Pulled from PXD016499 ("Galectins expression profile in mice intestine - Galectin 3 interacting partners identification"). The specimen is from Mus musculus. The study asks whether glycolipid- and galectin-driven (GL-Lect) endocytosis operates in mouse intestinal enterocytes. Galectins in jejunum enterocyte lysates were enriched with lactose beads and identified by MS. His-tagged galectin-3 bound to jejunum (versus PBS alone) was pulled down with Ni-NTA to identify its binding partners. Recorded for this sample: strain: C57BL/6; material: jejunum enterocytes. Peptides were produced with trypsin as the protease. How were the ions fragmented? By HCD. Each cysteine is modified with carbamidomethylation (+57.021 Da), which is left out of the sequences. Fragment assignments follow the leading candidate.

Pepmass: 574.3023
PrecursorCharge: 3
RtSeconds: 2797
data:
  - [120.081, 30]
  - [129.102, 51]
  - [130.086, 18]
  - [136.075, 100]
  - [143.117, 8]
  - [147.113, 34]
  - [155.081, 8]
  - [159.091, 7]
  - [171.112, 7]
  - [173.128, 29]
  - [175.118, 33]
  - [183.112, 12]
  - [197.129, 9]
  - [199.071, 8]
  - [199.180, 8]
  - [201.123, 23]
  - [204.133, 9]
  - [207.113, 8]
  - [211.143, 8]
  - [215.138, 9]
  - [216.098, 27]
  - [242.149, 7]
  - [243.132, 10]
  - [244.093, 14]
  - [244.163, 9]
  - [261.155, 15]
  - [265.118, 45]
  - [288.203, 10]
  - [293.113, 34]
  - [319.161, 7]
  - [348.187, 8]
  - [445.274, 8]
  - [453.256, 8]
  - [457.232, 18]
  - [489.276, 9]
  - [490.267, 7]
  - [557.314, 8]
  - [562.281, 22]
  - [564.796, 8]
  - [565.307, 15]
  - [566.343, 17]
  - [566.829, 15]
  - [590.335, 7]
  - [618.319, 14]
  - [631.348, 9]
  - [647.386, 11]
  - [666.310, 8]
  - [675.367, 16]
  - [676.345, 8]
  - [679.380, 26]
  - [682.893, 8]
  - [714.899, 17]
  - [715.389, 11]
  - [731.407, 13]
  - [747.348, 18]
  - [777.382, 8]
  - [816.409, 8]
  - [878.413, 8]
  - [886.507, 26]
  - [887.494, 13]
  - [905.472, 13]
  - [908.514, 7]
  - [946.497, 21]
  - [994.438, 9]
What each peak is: 147.113 [y1 +K] | 261.155 [y2 +N] | 348.187 [y3 +S] | 886.507 [y8] | 679.380 [y12++] | 453.256 [y12+++] | 714.899 [y13++ +A] | 293.113 [b2 +YE] | 129.102 [y1-H2O] | 130.086 [y1-NH3] | 682.893 [y13-CH4SO++] | 265.118 [a2] | 136.075 [imm. Y]
Possible identities: {"YEAPM[+15.9949]VKPLNTLSNK": "high, 90%"}
Calculated mass: 1719.8866 Da | Precursor error: -0.9 ppm | Share of listed intensity explained: 38% | Bond coverage: 6 of 14 | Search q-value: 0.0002 | From protein: 5'-nucleotidase domain-containing protein 1 (Nt5dc1, Q8C5P5) | Protein positions: 367-381 | Protein's organism: Mus musculus | Observed mass: 1719.885 Da